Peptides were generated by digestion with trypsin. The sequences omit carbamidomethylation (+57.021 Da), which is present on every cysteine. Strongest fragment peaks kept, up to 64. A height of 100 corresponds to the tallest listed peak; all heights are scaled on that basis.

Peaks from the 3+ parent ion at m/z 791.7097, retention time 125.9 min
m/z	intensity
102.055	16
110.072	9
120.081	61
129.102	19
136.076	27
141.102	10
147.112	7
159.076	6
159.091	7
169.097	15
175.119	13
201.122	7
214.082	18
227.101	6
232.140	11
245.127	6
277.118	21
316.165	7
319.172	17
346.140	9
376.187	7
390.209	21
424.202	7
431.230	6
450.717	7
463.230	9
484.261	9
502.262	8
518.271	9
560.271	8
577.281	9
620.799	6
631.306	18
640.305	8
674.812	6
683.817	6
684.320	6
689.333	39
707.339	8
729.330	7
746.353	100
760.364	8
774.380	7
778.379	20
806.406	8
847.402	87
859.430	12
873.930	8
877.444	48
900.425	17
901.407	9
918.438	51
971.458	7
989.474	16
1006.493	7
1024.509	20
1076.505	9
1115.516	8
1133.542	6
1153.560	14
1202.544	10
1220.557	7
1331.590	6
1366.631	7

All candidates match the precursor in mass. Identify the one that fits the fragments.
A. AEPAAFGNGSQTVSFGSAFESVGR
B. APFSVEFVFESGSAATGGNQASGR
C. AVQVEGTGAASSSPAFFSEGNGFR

B, i.e. APFSVEFVFESGSAATGGNQASGR.

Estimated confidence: 98%
Ion assignments:
102.055	immonium E
120.081	immonium F
141.102	a2+
159.076	int. SA
169.097	b2+
175.119	y1+
232.140	y2+
245.127	int. PF
277.118	int. EF
316.165	b3+
319.172	y3+
376.187	int. VEF
390.209	y4+
424.202	y9++
431.230	int. PFSV
450.717	y10-H2O++
484.261	b5-H2O+
502.262	b5+
518.271	y5+
560.271	int. PFSVE
631.306	b6+
689.333	y7+
707.339	int. PFSVEF
729.330	y8-NH3+
746.353	y8+
760.364	b7-H2O+
778.379	b7+
847.402	y9+
859.430	b8-H2O+
877.444	b8+
900.425	y10-H2O+
901.407	y10-NH3+
918.438	y10+
971.458	y11-H2O+
989.474	y11+
1006.493	b9-H2O+
1024.509	b9+
1076.505	y12+
1115.516	y13-H2O+
1133.542	y13+
1153.560	b10+
1202.544	y14-H2O+
1220.557	y14+
1331.590	y15-H2O+
1366.631	b13-H2O+